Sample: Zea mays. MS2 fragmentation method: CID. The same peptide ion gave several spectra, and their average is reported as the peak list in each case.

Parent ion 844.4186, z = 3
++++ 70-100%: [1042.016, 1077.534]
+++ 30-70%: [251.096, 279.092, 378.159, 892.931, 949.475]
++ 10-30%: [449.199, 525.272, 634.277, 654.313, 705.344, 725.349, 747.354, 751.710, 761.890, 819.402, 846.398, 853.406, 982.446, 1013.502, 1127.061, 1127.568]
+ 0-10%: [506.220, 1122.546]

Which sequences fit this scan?
1) DYVAGQIFDLADKLEQAEGQLAH (confident)

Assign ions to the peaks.
- 1077.534: y20++
- 1042.016: y19++
- 378.159: b3
- 892.931: y16++
- 279.092: b2
- 949.475: y17++
- 251.096: a2
- 449.199: b4
- 1127.568: y21++ isotope
- 747.354: b7
- 525.272: y5
- 725.349: y7
- 819.402: y15++
- 634.277: b6
- 1127.061: y21++
- 1013.502: y18++
- 654.313: y6
- 751.710: y21+++
- 853.406: y8
- 982.446: y9
- 705.344: y13++
- 761.890: y14++
- 506.220: b5
- 1122.546: b10